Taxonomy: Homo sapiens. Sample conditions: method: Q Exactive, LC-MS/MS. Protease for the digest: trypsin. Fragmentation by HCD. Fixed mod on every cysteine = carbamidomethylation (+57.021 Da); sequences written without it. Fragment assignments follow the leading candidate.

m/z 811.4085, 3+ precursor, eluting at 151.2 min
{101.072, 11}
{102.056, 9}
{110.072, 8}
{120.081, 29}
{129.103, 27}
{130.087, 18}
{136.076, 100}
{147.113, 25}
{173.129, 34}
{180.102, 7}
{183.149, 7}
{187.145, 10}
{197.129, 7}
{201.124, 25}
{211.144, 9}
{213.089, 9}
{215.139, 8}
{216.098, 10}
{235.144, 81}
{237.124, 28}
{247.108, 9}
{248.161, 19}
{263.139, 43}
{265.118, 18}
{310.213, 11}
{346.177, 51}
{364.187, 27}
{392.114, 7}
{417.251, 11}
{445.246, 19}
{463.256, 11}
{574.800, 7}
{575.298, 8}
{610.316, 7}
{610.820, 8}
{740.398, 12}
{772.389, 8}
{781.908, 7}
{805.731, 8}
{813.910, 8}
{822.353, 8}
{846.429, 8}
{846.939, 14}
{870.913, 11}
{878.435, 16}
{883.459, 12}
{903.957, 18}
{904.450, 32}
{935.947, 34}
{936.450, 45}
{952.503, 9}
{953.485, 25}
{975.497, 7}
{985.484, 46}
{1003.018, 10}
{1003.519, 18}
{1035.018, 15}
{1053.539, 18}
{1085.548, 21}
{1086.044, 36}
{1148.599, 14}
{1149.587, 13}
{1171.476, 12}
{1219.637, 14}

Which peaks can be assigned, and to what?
{"y1": 147.113, "y2": 248.161, "y10": 1148.599, "y10++": 574.800, "y11": 1219.637, "y11++": 610.316, "y13++": 740.398, "y14++": 813.910, "y15++": 878.435, "y16++": 935.947, "y18++": 1035.018, "y19++": 1085.548, "b2": 263.139, "b3": 364.187, "b4": 463.256, "b17++": 985.484, "y1-H2O": 129.103, "y1-NH3": 130.087, "y3-NH3++": 180.102, "y14-CH4SO++": 781.908, "y18-CH4SO++": 1003.018, "y19-CH4SO++": 1053.539, "b3-H2O": 346.177, "b4-H2O": 445.246, "b10-CH4SO": 1149.587, "a2": 235.144, "p-NH3+++": 805.731, "internal TV-CO": 173.129, "internal TV": 201.124, "internal SQ": 216.098, "internal YT-CO": 237.124, "internal YT-H2O": 247.108, "internal YT": 265.118, "internal DEM[+15.9949]": 392.114, "immonium Q": 101.072, "immonium E": 102.056, "immonium F": 120.081, "immonium Y": 136.076, "y10++ 13C": 575.298, "y11++ 13C": 610.820, "y16++ 13C": 936.450, "y18-CH4SO++ 13C": 1003.519, "y19++ 13C": 1086.044}

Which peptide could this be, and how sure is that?
- VYTVVDEM[+15.9949]FLAGEIRETSQTK 99%

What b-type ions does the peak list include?
b2, b3, b4 and b17.

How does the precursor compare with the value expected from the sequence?
Calculated m/z: 811.4053; error: +3.9 ppm.